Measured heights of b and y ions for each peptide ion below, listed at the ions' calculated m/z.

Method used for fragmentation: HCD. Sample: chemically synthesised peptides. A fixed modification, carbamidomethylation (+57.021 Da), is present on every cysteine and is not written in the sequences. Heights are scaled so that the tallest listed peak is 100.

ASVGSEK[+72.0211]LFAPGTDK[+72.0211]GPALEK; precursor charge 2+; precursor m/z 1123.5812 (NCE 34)
147.113/36.1 "y1"
258.145/34.9 "b3"
276.155/32.7 "y2"
315.166/38.3 "b4"
389.239/60.4 "y3"
614.351/78.7 "y6"
814.467/100.0 "y7"

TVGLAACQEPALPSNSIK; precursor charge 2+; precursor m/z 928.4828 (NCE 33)
147.113/100.0 "y1"
201.123/45.4 "b2"
258.145/58.2 "b3"
347.229/38.4 "y3"
371.229/28.7 "b4"
442.266/33.2 "b5"
461.272/18.5 "y4"
513.303/41.3 "b6"
930.435/51.4 "b9"

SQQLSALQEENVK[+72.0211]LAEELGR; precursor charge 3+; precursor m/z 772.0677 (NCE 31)
175.119/100.0 "y1"
216.098/54.3 "b2"
232.140/39.0 "y2"
344.156/40.7 "b3"
345.224/31.8 "y3"
457.241/17.2 "b4"
474.267/27.9 "y4"
494.277/8.8 "y8^2"
544.273/16.2 "b5"
600.833/5.8 "y10^2"
603.310/27.2 "y5"
615.310/19.0 "b6"
665.354/3.3 "y11^2"
674.347/80.3 "y6"
728.394/38.4 "b7"
764.386/3.7 "b13^2"
787.431/90.0 "y7"
856.447/8.3 "b15^2"
856.452/8.3 "b8"
985.489/5.1 "b17^2"
985.495/5.1 "b9"
987.547/61.0 "y8"
1042.031/2.8 "b18^2"
1086.615/11.7 "y9"
1200.658/23.3 "y10"
1228.580/5.5 "b11"
1327.649/5.9 "b12"
1329.701/15.7 "y11"
1458.743/4.2 "y12"
1640.849/3.4 "b14"

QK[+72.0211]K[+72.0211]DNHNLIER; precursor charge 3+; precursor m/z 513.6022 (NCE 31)
175.119/98.7 "y1"
209.126/2.9 "y3^2"
265.153/2.4 "b3^2"
304.162/25.8 "y2"
329.182/13.9 "b2"
391.219/36.8 "y6^2"
417.246/38.8 "y3"
448.241/47.4 "y7^2"
505.754/100.0 "y8^2"
529.298/5.4 "b3"
530.330/34.5 "y4"
605.812/94.3 "y9^2"
618.323/15.7 "b9^2"
644.373/46.6 "y5"
682.844/1.6 "b10^2"
705.870/18.2 "y10^2"
758.368/5.9 "b5"
781.432/21.3 "y6"
895.474/8.8 "y7"
1010.501/6.5 "y8"

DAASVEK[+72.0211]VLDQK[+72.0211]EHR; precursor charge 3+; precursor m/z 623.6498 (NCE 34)
156.593/0.4 "y2^2"
175.119/25.6 "y1"
187.071/100.0 "b2"
258.108/21.5 "b3"
312.178/25.2 "y2"
345.140/5.8 "b4"
385.201/1.6 "y5^2"
387.187/2.9 "b7^2"
441.220/15.4 "y3"
442.715/4.0 "y6^2"
444.209/1.7 "b5"
499.257/10.0 "y7^2"
548.791/11.6 "y8^2"
573.251/0.8 "b6"
641.337/17.5 "y4"
648.849/21.4 "y9^2"
713.370/24.4 "y10^2"
714.864/2.6 "b12^2"
762.904/12.0 "y11^2"
769.395/38.7 "y5"
779.386/0.5 "b13^2"
806.420/22.7 "y12^2"
841.939/17.1 "y13^2"
872.436/0.4 "b8"
877.458/0.5 "y14^2"
884.422/63.1 "y6"
985.520/1.1 "b9"
997.506/96.3 "y7"
1096.575/60.0 "y8"
1296.691/16.4 "y9"
1425.733/10.3 "y10"
1428.722/1.0 "b12"
1524.802/0.5 "y11"